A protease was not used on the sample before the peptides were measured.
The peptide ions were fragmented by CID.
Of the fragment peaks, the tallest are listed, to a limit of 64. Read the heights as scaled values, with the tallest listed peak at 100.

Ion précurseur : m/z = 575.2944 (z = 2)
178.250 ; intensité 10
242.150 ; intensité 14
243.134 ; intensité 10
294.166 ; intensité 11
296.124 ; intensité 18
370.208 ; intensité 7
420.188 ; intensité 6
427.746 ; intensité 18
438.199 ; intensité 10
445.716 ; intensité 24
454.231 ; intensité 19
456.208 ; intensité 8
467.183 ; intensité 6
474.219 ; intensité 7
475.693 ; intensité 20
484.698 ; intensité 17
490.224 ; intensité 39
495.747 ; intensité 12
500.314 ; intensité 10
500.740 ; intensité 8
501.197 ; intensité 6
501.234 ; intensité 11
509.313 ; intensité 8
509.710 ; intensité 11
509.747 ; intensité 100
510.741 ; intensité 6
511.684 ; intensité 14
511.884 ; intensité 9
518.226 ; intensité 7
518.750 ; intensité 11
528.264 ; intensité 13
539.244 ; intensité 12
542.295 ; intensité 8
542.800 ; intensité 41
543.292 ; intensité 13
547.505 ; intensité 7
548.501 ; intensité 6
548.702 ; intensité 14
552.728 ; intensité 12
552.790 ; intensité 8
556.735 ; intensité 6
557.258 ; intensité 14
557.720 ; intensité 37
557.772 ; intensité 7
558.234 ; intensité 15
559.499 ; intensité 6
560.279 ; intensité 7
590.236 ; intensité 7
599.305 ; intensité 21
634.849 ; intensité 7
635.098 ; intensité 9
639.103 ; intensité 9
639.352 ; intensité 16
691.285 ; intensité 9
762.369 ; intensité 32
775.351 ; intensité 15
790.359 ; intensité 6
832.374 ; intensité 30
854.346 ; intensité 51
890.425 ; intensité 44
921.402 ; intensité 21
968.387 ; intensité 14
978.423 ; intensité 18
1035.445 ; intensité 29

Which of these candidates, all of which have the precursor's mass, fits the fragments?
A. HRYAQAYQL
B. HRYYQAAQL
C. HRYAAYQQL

Candidate C, HRYAAYQQL.

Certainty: near certain
Explained peaks: 294.166 -> b2 +HR, 528.264 -> b4 +YA, 599.305 -> b5 +A, 762.369 -> b6 +Y, 890.425 -> b7 +Q, 445.716 -> b7^2+, 509.747 -> b8^2+ +Q, 242.150 -> y2-H2O, 243.134 -> y2-NH3, 370.208 -> y3-H2O, 500.740 -> b8-H2O^2+, 501.234 -> b8-NH3^2+, 420.188 -> internal YQQ